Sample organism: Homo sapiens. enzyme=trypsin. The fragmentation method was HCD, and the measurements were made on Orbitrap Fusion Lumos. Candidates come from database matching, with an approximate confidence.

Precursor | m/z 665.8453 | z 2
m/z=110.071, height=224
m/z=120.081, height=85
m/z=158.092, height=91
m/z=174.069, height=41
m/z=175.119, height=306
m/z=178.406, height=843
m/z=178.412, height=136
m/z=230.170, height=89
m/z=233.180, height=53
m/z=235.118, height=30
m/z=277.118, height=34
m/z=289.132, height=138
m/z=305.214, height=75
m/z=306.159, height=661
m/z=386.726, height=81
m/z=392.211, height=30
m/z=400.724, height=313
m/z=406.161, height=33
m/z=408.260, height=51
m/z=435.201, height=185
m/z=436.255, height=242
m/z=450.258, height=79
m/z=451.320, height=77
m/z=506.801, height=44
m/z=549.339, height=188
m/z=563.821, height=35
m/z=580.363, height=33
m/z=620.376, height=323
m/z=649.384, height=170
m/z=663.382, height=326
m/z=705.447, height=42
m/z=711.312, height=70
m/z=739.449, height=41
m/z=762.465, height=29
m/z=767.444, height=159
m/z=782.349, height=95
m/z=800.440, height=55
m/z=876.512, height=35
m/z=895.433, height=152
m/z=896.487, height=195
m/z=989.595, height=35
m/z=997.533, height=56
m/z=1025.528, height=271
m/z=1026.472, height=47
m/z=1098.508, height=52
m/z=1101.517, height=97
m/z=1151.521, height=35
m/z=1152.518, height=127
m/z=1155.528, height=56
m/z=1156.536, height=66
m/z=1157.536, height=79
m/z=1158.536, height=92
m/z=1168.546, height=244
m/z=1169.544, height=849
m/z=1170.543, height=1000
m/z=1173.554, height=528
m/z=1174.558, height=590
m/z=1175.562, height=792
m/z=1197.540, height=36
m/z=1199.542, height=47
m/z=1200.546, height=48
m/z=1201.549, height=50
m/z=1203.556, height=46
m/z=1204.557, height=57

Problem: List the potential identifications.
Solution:
  [TMTpro]-MLAFEEMR	very strong

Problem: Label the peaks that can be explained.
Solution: [(120.081, "imm(F)"), (158.092, "y1-NH3"), (175.119, "y1"), (289.132, "y2-NH3"), (305.214, "cleaved tag"), (306.159, "y2"), (406.161, "FEE internal"), (408.260, "a1"), (435.201, "y3"), (436.255, "b1"), (549.339, "b2"), (620.376, "b3"), (711.312, "y5"), (739.449, "a4"), (767.444, "b4"), (782.349, "y6"), (895.433, "y7"), (896.487, "b5"), (997.533, "a6"), (1025.528, "b6")]

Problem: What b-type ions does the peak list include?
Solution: b1, b2, b3, b4, b5 and b6.